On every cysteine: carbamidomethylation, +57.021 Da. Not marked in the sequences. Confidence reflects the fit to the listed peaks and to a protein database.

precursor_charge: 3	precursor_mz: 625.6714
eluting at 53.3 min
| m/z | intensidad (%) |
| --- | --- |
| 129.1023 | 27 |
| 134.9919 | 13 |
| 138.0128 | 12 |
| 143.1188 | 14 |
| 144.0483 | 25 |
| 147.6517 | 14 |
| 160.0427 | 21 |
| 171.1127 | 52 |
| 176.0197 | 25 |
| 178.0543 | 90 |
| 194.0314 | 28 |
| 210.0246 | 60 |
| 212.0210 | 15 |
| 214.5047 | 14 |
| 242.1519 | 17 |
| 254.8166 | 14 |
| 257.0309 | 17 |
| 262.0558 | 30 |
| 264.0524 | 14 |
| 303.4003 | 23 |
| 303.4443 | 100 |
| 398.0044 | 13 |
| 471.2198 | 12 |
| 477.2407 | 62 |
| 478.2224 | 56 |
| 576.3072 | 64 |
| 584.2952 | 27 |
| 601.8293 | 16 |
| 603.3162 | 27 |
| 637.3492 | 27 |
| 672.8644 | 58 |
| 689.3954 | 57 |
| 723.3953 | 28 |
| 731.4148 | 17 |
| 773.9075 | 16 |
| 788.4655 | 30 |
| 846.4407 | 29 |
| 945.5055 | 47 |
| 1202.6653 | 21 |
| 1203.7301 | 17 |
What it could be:
1. LGASTTAAGSIVDKAAAAGSR (confidence 0.99)
PTMs: none
Elemental formula: C77H135N25O29
Monoisotopic mass: 1873.9858 Da
Stretches of unproven order: L1-G2, G9-I11, A15-R21
Ion assignments:
y7 603.3162
y8 731.4148
y9 846.4407
y10 945.5055
y13 1202.6653
y13++ 601.8293
y14++ 637.3492
y15++ 672.8644
y16++ 723.3953
y17++ 773.9075
b2 171.1127
b3 242.1519
b7-H2O 584.2952
a2 143.1188

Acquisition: Source species: Drosophila virilis. The study asks how the dosage compensation complex selects X-chromosome binding sites in Drosophila virilis compared with D. melanogaster. FLAG-tagged virilis MSL2 was affinity-purified and its interacting proteins identified by label-free mass spectrometry against FLAG-only control pull-downs, with 4 biological replicates each. The sample: treatment: FLAG pull-down of MSL2vir-FLAG; extract: anti-FLAG affinity purification, on-bead tryptic digest. Digestion of the proteins employed trypsin. Fragmentation: HCD; instrument: Q Exactive HF.